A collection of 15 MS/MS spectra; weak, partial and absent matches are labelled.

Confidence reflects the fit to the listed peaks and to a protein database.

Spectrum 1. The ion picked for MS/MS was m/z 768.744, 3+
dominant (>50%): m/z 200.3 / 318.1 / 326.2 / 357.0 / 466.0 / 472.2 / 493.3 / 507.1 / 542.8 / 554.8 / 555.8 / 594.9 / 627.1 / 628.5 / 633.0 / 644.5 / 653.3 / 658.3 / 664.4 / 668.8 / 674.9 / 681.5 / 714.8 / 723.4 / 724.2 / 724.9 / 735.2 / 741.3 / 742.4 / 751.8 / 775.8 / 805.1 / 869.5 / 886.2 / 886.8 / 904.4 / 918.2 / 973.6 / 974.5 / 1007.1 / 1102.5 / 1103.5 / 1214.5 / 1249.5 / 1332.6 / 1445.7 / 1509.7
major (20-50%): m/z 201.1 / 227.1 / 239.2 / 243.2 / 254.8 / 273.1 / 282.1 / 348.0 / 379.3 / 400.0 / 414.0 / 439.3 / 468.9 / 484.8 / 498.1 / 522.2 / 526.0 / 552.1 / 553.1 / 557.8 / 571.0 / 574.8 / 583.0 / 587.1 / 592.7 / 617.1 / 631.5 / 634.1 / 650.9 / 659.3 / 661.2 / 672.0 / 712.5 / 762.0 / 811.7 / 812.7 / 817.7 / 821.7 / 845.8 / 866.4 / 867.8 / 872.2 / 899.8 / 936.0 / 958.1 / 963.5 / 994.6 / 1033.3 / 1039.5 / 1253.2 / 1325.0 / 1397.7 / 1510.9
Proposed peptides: unassigned

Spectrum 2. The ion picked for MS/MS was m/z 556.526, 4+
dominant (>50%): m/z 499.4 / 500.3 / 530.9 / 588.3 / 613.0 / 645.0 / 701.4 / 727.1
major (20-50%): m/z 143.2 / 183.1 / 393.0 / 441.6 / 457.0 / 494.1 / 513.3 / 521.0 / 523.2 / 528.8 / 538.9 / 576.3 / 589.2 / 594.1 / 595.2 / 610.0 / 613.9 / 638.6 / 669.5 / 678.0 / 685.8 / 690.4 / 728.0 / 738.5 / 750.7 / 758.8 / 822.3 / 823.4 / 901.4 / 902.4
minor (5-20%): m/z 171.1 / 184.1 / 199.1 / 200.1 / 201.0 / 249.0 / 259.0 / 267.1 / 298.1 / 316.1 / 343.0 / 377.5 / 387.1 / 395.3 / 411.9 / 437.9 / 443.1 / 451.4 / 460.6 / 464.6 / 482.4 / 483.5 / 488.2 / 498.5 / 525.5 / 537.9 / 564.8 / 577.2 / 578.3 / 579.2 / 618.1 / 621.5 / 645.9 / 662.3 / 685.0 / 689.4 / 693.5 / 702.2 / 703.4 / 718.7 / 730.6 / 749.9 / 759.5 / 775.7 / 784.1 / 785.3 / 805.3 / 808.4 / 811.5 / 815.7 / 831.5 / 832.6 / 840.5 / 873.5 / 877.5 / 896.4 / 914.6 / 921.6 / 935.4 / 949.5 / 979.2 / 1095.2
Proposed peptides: {"EHQQALDILDM(ox)EEPINRR": 0.99}
Identified fragments: 588.3 y9++, 645.0 y10++, 530.9 y8++, 701.4 y11++, 758.8 y12++, 822.3 b7, 523.2 b4, 823.4 b7 isotope, 576.3 b5-H2O, 267.1 b2, 815.7 y13++, 935.4 b8, 689.4 b6-H2O, 979.2 y16++, 395.3 b3

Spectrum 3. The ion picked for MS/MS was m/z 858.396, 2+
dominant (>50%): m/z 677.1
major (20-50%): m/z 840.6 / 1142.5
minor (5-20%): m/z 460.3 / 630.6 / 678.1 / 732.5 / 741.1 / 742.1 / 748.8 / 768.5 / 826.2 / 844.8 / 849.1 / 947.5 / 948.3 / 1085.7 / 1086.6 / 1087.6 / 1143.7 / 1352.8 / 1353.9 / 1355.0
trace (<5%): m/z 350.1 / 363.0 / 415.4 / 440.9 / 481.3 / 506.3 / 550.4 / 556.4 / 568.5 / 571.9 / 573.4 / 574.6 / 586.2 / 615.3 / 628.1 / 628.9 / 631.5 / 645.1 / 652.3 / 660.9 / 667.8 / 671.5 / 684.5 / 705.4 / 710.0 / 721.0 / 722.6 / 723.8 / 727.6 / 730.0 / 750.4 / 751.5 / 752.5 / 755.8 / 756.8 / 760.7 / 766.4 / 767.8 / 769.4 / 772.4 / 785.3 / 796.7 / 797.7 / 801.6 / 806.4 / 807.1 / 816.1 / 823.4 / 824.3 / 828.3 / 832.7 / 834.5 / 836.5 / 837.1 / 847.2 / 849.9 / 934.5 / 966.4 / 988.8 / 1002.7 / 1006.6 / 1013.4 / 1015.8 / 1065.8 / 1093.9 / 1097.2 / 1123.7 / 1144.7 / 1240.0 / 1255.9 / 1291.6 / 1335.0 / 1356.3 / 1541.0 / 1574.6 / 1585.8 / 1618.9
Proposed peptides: {"SFQPLGPGYGM(ox)SQSSR picked at isotope +1": 0.99}
Identified fragments: 677.1 y13++, 1142.5 y11, 1353.9 y13 isotope, 1352.8 y13, 1085.7 y10, 1143.7 y11 isotope, 768.5 y7, 947.5 b9, 1086.6 y10 isotope, 741.1 y14++, 849.1 parent-H2O++, 630.6 b6, 948.3 b9 isotope, 751.5 y7-NH3, 727.6 b7, 769.4 y7 isotope, 573.4 b5, 766.4 b8-H2O, 571.9 y11++, 556.4 b5-NH3, 752.5 y7-NH3 isotope

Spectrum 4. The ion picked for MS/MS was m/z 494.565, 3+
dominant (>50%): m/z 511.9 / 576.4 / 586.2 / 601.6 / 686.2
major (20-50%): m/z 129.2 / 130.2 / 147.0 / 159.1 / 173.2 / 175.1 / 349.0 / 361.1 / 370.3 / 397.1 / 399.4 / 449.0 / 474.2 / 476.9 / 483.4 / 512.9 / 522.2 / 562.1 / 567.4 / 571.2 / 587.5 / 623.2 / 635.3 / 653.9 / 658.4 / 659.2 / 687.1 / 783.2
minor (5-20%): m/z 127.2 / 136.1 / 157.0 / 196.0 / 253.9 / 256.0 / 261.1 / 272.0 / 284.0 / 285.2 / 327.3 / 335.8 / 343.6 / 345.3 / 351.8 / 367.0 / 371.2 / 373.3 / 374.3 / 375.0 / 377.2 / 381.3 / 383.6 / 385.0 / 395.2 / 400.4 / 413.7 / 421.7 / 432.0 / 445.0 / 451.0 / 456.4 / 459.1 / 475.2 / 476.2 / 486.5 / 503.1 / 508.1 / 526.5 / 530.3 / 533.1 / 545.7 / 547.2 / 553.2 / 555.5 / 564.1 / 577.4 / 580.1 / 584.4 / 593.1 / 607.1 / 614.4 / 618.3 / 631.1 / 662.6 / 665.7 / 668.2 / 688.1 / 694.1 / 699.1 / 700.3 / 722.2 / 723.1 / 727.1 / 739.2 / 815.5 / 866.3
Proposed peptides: {"RQNGDDPLM(ox)TYR": 0.98}
Identified fragments: 686.2 b6, 586.2 y4, 522.2 b9++, 129.2 a1, 571.2 b5, 687.1 b6 isotope, 783.2 b7, 175.1 y1, 136.1 imm(Y), 285.2 b2, 343.6 b6++, 456.4 y7++, 553.2 b5-H2O

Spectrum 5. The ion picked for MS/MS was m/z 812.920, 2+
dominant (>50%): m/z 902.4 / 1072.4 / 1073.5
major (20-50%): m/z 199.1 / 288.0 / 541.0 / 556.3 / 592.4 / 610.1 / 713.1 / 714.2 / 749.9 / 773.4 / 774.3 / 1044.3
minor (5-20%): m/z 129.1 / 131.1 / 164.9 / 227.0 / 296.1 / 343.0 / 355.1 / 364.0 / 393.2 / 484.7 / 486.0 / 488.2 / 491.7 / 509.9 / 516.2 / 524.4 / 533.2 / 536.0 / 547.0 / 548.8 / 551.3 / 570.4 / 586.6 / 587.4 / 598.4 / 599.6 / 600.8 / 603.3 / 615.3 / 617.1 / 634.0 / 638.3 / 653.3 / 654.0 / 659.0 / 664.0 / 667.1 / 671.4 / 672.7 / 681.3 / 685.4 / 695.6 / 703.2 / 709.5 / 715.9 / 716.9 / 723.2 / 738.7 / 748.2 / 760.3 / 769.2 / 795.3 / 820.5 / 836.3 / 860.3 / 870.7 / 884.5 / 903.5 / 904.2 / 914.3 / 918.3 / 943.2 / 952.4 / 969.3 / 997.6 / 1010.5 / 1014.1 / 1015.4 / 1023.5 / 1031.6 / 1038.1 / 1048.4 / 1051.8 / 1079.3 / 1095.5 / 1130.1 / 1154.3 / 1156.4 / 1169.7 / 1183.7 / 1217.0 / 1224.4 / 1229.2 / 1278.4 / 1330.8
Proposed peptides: {"(pyro)-QSPEKGLEWVAEIR": 0.99}
Identified fragments: 1072.4 y9, 1073.5 y9 isotope, 902.4 y7, 610.1 b6, 773.4 y6, 288.0 y2, 199.1 b2, 1015.4 y8, 600.8 y10++, 296.1 b3, 723.2 b7, 488.2 y4, 903.5 y7 isotope

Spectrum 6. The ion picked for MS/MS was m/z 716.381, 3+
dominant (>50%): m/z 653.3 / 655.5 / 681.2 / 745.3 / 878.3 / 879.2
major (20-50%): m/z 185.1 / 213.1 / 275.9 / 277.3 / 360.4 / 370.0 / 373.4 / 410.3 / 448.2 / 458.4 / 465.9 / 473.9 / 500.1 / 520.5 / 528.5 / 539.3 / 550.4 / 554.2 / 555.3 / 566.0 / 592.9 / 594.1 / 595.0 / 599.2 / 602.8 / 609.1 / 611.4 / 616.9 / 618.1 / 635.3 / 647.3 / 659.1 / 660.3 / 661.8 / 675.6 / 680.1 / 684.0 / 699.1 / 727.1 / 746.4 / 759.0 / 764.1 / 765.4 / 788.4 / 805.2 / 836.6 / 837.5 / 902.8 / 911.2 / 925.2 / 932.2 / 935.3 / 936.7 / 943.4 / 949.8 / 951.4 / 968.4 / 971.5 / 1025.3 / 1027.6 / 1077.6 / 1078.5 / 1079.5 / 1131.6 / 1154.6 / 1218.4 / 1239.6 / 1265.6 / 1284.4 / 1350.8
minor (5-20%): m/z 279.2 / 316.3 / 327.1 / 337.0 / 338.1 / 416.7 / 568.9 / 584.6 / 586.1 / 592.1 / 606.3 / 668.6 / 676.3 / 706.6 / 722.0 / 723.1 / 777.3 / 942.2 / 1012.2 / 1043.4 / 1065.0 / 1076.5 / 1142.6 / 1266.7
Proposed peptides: no reliable match

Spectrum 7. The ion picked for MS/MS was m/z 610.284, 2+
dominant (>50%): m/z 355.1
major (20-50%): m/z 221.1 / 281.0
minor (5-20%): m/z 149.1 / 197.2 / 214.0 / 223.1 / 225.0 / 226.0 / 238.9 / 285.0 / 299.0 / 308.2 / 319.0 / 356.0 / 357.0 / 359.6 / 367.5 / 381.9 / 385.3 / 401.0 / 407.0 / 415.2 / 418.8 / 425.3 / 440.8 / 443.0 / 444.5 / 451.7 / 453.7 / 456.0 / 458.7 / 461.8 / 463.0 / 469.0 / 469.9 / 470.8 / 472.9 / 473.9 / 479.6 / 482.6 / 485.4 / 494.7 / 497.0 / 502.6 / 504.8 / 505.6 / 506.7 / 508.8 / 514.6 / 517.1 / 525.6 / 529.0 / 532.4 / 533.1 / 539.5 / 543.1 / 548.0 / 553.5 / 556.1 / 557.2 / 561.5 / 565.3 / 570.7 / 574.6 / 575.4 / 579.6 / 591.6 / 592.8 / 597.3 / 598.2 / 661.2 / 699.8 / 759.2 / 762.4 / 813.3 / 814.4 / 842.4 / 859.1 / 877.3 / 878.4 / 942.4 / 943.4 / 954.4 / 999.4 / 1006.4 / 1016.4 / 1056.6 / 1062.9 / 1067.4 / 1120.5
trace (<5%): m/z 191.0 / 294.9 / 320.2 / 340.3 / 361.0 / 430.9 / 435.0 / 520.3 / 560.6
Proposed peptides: no reliable match

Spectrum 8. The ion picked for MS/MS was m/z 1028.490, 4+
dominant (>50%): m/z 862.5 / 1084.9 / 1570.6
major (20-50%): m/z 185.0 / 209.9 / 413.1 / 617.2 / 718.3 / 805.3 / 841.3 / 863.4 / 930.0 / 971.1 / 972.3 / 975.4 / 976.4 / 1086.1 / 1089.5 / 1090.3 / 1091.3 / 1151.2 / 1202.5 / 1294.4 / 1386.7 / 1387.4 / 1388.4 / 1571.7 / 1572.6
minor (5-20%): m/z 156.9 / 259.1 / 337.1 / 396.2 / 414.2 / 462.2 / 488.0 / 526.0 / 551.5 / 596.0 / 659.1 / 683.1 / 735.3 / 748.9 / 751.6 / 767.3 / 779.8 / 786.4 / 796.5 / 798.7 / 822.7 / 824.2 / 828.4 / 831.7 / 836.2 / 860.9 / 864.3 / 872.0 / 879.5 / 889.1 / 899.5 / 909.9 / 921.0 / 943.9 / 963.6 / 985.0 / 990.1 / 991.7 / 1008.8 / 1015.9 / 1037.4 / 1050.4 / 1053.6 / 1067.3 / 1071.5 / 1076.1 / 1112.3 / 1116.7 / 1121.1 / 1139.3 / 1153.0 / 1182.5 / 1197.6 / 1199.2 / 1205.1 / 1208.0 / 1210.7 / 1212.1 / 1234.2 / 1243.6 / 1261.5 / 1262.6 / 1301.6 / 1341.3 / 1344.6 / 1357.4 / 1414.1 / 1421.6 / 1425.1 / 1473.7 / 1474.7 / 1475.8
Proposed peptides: {"FQHPNTDM(ox)LQEKPSSPSPMPSSTPSPSLNLGSTEEAIR": 0.70, "FQHPNTDMLQEKPSSPSPM(ox)PSSTPSPSLNLGSTEEAIR": 0.30}
Identified fragments (best match): 862.5 y8, 1570.6 y15, 1084.9 b19++, 1386.7 y13, 1571.7 y15 isotope, 971.1 b17++, 975.4 y9, 1089.5 y10, 805.3 y7, 1090.3 y10 isotope, 863.4 y8 isotope, 718.3 y6, 413.1 b3, 1202.5 y11, 976.4 y9 isotope, 617.2 y5, 1071.5 y10-H2O, 1037.4 y20++, 1473.7 y14, 1474.7 y14 isotope

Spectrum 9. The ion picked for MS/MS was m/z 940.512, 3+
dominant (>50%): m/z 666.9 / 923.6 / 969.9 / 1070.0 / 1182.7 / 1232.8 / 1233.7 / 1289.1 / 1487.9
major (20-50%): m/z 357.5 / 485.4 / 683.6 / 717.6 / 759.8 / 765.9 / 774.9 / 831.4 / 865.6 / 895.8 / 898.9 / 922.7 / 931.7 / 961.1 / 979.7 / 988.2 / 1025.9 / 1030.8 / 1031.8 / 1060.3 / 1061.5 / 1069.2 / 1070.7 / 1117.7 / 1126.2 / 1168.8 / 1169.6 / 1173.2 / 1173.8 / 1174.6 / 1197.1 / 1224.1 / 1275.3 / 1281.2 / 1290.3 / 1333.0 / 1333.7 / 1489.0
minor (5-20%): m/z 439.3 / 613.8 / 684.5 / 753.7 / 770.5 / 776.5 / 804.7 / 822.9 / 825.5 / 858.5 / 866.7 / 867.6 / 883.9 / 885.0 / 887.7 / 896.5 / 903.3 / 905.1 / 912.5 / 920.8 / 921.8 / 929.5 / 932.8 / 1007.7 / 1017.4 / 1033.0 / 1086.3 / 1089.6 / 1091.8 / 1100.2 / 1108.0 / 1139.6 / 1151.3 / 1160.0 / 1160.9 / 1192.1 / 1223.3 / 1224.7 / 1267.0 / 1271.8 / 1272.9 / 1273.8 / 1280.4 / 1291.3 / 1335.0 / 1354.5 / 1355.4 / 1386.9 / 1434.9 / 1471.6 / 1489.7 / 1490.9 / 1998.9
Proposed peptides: none found

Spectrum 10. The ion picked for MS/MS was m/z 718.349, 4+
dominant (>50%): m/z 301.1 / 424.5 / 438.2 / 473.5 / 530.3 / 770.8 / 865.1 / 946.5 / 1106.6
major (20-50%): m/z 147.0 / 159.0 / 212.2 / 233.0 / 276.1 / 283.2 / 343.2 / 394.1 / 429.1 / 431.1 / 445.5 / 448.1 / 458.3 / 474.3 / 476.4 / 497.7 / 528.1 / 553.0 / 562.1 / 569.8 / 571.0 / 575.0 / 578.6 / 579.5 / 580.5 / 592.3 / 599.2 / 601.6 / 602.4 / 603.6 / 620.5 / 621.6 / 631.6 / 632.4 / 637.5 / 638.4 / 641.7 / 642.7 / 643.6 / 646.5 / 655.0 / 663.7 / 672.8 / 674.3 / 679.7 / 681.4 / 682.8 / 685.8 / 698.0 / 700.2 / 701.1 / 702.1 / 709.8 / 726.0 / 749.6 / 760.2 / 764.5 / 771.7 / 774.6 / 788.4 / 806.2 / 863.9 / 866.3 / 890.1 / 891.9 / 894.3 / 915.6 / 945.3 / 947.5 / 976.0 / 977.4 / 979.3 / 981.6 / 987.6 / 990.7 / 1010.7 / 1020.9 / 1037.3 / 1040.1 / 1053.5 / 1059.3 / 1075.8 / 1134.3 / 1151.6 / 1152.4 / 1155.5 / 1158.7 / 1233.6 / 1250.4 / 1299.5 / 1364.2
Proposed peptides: {"DGQM(ox)LPGEDEPLHALVTANTM(ox)ENVKK picked at isotope +1": 0.99}
Identified fragments: 301.1 b3, 1106.6 y20++, 891.9 y16++, 448.1 b4, 1151.6 y10, 147.0 y1, 1152.4 y10 isotope, 431.1 b4-NH3, 1155.5 y21++, 1053.5 b20++

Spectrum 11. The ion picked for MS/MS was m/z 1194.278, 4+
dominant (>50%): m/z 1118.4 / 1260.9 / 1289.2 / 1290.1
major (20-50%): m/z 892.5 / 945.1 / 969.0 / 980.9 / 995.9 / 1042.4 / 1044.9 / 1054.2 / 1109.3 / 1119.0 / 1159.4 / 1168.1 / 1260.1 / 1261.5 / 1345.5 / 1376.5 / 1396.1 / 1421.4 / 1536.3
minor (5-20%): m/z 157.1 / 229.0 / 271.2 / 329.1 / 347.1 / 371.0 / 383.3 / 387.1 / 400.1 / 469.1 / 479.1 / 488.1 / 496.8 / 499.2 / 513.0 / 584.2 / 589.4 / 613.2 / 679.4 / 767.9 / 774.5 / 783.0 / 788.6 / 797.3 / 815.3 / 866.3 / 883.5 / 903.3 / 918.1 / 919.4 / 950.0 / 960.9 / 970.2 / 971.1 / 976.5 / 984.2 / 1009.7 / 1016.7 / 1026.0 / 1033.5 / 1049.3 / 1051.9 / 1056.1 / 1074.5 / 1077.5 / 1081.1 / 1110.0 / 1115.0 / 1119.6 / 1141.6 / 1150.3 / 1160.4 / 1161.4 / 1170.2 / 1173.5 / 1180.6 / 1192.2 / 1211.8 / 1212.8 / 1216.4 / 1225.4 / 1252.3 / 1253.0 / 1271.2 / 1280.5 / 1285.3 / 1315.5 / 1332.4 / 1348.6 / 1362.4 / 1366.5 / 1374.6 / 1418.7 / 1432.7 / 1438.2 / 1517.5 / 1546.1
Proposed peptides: no reliable match

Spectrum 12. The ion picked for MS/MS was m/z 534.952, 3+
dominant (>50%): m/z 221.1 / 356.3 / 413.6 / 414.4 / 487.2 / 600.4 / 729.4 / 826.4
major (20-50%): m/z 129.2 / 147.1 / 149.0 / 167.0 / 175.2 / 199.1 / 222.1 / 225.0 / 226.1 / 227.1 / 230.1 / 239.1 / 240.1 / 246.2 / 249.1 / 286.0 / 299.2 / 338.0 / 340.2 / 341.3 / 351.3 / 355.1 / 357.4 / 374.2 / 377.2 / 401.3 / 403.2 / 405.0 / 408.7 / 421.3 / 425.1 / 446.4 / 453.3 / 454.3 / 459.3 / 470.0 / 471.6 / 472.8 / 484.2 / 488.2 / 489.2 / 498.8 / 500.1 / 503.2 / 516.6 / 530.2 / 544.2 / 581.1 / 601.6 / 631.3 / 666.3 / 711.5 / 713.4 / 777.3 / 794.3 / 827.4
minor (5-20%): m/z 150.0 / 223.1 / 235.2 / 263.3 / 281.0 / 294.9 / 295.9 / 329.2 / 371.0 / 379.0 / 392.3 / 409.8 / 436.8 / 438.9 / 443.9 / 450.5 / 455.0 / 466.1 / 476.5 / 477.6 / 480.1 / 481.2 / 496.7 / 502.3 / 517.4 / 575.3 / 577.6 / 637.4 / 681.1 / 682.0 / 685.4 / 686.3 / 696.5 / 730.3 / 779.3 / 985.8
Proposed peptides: {"TKM(ox)PSSEPELIQVK": 0.99}
Identified fragments: 826.4 y7, 413.6 y7++, 729.4 y6, 487.2 y4, 600.4 y5, 374.2 y3, 230.1 b2, 147.1 y1, 827.4 y7 isotope, 377.2 b3, 246.2 y2, 777.3 b7, 488.2 y4 isotope, 631.3 b6-NH3, 544.2 b5-NH3, 502.3 b9++, 730.3 y6 isotope

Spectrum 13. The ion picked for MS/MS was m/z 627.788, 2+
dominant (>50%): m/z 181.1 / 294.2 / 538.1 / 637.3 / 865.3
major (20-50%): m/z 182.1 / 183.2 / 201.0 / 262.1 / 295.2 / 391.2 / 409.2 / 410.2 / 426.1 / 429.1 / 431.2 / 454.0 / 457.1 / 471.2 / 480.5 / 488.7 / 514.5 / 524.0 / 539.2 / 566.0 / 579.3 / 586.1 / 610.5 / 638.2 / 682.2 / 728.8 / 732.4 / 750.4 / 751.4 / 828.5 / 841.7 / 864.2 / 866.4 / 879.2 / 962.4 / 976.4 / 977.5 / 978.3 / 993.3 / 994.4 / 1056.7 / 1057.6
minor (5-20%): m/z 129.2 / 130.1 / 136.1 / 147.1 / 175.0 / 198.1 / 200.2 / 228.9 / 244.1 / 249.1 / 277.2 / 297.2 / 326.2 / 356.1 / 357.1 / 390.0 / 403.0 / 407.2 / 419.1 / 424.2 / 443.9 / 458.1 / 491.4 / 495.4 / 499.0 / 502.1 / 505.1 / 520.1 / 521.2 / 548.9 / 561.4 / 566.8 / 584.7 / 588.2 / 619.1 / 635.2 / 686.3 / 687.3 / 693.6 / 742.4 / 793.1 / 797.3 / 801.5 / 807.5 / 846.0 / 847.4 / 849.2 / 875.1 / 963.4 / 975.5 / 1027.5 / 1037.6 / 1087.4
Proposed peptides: {"NM(ox)QEVVEDFK": 0.99}
Identified fragments: 294.2 y2, 865.3 y7, 538.1 y4, 637.3 y5, 262.1 b2, 866.4 y7 isotope, 409.2 y3, 993.3 y8, 539.2 y4 isotope, 994.4 y8 isotope, 147.1 y1, 244.1 b2-H2O, 129.2 y1-H2O, 390.0 b3, 277.2 y2-NH3, 502.1 b4-NH3

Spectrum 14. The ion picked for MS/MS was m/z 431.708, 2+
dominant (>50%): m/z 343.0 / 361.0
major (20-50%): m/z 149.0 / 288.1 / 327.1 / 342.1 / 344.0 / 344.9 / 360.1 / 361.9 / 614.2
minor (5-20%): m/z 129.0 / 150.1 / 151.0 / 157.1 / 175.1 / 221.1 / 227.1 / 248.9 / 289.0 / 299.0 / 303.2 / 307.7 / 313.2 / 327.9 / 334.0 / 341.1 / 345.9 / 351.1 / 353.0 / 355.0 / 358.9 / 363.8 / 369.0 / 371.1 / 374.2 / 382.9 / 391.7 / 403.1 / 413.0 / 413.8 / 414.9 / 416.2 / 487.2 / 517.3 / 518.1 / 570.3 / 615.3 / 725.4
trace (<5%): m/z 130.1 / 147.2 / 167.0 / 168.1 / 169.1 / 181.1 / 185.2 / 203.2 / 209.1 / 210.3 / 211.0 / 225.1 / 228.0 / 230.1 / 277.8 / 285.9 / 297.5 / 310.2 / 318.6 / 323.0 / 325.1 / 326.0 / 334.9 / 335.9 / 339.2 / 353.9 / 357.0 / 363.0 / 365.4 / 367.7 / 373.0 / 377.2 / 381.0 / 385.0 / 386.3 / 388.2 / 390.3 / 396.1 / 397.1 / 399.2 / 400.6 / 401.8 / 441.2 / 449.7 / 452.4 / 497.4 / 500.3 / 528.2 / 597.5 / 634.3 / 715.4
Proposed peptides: not identified

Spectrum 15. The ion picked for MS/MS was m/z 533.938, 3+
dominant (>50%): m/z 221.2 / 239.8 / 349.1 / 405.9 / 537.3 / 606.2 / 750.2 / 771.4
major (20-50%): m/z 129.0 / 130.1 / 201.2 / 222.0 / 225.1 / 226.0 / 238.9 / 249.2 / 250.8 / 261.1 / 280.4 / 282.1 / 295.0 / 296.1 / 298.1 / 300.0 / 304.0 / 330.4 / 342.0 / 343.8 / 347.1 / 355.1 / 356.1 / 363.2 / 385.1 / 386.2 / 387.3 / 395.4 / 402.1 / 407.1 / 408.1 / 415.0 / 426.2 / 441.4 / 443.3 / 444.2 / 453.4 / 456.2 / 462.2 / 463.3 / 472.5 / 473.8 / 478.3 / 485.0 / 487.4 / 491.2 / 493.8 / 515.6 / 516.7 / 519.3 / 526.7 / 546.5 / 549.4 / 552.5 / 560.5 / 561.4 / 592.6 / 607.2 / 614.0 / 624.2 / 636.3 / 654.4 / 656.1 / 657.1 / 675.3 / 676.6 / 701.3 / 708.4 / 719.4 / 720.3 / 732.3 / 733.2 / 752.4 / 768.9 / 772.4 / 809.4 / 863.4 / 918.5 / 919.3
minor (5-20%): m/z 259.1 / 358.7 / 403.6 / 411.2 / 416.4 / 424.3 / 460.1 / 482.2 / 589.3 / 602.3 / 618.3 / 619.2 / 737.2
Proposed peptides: {"EM(ox)M(ox)LSIINSSITTK": 0.99}
Identified fragments: 750.2 y7, 537.3 b4, 349.1 y3, 129.0 y1-H2O, 624.2 b5, 549.4 y5, 462.2 y4, 636.3 y6, 863.4 y8, 737.2 b6, 619.2 y6-NH3, 618.3 y6-H2O

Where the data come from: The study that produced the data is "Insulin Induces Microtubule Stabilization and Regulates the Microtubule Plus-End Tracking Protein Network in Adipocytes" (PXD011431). The study covers Rattus norvegicus and Mus musculus. Low-resolution MS/MS; allow 0.5 m/z on fragment masses.